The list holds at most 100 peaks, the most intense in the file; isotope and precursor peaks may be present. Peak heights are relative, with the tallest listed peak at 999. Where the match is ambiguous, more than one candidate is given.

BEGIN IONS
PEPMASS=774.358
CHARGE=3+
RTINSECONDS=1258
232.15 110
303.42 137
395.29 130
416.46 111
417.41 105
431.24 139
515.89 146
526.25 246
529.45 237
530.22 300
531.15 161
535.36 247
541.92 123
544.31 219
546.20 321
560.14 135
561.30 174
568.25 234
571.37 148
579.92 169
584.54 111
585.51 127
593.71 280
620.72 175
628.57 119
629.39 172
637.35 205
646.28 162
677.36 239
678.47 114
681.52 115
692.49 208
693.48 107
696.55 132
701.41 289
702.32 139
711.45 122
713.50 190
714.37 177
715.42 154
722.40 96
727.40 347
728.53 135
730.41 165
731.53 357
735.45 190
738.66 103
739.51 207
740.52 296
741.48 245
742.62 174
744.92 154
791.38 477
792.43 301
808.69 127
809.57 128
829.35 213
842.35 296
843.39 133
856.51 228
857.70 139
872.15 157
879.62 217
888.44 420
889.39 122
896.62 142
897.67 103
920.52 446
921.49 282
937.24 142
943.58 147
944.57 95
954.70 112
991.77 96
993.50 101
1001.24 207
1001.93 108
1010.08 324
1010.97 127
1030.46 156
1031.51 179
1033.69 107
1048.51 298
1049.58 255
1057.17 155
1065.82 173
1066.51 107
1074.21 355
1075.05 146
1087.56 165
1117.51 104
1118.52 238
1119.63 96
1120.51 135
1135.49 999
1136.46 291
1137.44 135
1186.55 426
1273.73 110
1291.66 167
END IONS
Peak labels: 530.22 y4, 677.36 y5, 791.38 y6, 920.52 y7, 1048.51 y8, 1135.49 y9, 1291.66 y11, 646.28 y11++, 740.52 y13++, 888.44 y16++, 546.20 b4, 842.35 b7, 1030.46 b9, 1087.56 b10, 544.31 b10++, 1186.55 b11, 593.71 b11++, 701.41 b13++, 896.62 b16++, 1010.08 b18++, 1117.51 y9-H2O, 1118.52 y9-NH3, 731.53 y13-H2O++, 637.35 b12++ or y11-H2O++, 1074.21 y19++ or b19++, 678.47 y5 isotope, 792.43 y6 isotope, 843.39 b7 isotope, 921.49 y7 isotope, 1119.63 y9-NH3 isotope, 1136.46 y9 isotope
Candidate peptides:
  C[Propionamide]NKEPAQTSGVSQENM[Oxidation]NLQR (0.70)
Precursor neutral mass: 2320.052 Da

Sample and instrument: The sample analysed here came from Arabidopsis thaliana. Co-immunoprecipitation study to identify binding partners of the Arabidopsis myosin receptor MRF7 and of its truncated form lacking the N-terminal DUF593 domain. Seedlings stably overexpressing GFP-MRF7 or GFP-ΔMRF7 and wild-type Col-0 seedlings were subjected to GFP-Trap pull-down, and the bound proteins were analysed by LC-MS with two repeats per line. Experimental condition: strain: Col-0; material: whole seedlings; genotype: overexpression of GFP-MRF7; treatment: GFP-Trap pull-down; time: 2 weeks; medium: half-strength MS agar; extract: GFP-Trap co-immunoprecipitate, in-gel trypsin digest. The proteins underwent trypsin digestion. Acquisition: CID on LTQ Orbitrap Velos. Fragment m/z values are accurate only to about 0.5.